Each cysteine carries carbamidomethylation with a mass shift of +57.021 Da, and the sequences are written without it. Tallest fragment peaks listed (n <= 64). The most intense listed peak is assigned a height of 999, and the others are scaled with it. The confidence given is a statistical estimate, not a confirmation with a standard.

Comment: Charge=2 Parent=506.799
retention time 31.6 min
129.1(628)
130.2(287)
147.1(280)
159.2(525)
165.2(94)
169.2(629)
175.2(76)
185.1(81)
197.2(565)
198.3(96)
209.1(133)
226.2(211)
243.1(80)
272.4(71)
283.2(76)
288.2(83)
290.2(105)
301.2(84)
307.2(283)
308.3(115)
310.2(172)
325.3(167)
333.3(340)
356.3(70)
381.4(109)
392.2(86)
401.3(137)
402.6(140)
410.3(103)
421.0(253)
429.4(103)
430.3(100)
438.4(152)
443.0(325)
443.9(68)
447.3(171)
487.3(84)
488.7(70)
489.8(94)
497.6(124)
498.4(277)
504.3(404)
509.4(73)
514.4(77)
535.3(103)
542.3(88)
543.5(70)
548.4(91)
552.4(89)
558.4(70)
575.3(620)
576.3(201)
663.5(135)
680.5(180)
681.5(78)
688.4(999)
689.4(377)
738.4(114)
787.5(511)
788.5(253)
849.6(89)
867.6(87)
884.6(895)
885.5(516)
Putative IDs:
* KPVIAGNWK (high, 99%)
Mods: none
Elemental formula: C48H77N13O11
Backbone bonds with an ion: 8 of 8
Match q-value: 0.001
Ions assigned:
mz,ion
129.1,y1-H2O
147.1,y1
159.2,W immonium
209.1,b2-NH3
226.2,b2
288.2,y5(2+)
307.2,b3-H2O
325.3,b3
333.3,y2
429.4,y3-H2O
438.4,b4
443.0,y8(2+)
447.3,y3
504.3,y4
509.4,b5
548.4,b6-H2O
558.4,y5-NH3
575.3,y5
576.3,y5 iso1
663.5,b7-NH3
680.5,b7
681.5,b7 iso1
688.4,y6
689.4,y6 iso1
787.5,y7
788.5,y7 iso1
849.6,b8-NH3
884.6,y8
885.5,y8 iso1

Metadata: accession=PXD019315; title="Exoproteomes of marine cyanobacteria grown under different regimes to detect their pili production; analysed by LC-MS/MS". The sample derives from Synechococcus sp. Experimental condition: strain: WH7803; genotype: wild type; medium: ASW medium. The enzyme used for digestion was trypsin. Recorded with HCD fragmentation (instrument: Orbitrap Fusion). Fragments were measured at unit resolution, so match them within 0.5 m/z.